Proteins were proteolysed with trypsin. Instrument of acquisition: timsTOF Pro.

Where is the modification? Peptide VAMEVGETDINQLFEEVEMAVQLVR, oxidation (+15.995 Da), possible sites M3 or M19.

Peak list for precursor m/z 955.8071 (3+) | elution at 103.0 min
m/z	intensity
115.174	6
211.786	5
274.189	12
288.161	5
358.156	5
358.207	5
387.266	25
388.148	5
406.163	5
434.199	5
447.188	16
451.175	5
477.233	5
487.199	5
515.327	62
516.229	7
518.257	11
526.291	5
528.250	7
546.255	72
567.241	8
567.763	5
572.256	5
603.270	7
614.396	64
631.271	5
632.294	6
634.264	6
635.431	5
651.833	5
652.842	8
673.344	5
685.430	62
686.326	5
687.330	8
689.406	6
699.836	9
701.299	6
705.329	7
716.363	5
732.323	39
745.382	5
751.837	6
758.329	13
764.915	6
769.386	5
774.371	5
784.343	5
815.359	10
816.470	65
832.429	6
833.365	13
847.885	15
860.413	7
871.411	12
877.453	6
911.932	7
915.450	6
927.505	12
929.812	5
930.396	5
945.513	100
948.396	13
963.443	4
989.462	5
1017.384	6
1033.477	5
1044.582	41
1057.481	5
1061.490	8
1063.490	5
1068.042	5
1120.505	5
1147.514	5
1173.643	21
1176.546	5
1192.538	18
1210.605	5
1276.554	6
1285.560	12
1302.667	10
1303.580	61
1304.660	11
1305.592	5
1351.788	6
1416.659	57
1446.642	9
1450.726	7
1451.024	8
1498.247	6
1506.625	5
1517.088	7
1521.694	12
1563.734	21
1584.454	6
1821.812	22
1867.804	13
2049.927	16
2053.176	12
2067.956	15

Ion(s) b5 at 546.255, y7 at 816.470 and y8 at 945.513: match for M3, no match for M19. It sits on M3: VAM(ox)EVGETDINQLFEEVEMAVQLVR.

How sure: very strong
Annotated peaks: 945.513 is y8, 546.255 is b5, 816.470 is y7, 614.396 is y5, 685.430 is y6, 515.327 is y4, 1303.580 is b12, 1416.659 is b13, 1044.582 is y9, 732.323 is b7, 387.266 is y3, 1821.812 is b16, 1563.734 is b14, 2049.927 is b18, 447.188 is b4, 833.365 is b8, 948.396 is b9, 274.189 is y2, 1285.560 is b12-H2O, 927.505 is y8-H2O, 518.257 is internal-QLFE, 1302.667 is y11, 815.359 is b8-H2O, 1061.490 is b10, 603.270 is b6, 528.250 is b5-H2O, 1033.477 is a10, 487.199 is internal-EEVE, 651.833 is y11²⁺, 716.363 is y12-H2O²⁺, 930.396 is b9-H2O, 358.156 is internal-EEV